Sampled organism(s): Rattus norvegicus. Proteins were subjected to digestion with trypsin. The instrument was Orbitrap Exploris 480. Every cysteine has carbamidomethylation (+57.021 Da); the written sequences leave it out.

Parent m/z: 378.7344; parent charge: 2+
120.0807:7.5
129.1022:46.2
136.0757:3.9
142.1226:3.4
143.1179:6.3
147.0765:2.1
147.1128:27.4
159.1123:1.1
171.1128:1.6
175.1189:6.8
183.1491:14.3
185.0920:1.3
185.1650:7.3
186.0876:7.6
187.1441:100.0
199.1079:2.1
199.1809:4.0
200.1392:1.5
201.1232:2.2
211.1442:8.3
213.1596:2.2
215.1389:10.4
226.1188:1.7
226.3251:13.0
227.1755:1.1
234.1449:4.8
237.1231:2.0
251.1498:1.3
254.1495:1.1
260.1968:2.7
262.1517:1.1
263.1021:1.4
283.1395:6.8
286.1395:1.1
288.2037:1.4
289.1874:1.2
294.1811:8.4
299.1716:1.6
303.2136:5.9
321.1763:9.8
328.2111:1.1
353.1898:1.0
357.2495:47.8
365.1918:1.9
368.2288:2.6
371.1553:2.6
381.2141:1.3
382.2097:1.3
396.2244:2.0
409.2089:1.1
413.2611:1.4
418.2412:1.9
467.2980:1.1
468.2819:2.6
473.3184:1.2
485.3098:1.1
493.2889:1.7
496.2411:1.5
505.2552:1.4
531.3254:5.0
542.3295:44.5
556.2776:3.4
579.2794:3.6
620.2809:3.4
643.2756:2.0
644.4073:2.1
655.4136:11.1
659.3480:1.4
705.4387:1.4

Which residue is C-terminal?
Lysine (K)

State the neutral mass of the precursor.
M = (m/z − 1.00728) × 2 = 755.454 Da.

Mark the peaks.
129.1022 = y1-18, 143.1179 = internal LG-28, 147.1128 = y1, 171.1128 = internal LG, 183.1491 = internal PI-28, 186.0876 = internal GQ, 187.1441 = a2, 211.1442 = internal PI, 215.1389 = b2, 226.1188 = internal QP, 254.1495 = b3-18, 260.1968 = y2, 283.1395 = internal GQP, 299.1716 = internal LGQ, 328.2111 = y6^2+, 357.2495 = y3, 382.2097 = b4-18, 396.2244 = internal LGQP, 467.2980 = y4-18, 468.2819 = y4-17, 485.3098 = y4, 542.3295 = y5, 655.4136 = y6

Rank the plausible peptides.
{"TLGQPIK": "almost certain"}

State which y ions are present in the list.
y1, y2, y3, y4, y5 and y6.

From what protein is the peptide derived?
Heat shock 70 kDa protein 4 (Hspa4, O88600), residues 680 to 686.

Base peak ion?
m/z 187.1441 is labelled a2, which refers to the first 2 residues (TL), charge 1+, minus CO.

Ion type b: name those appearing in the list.
b2.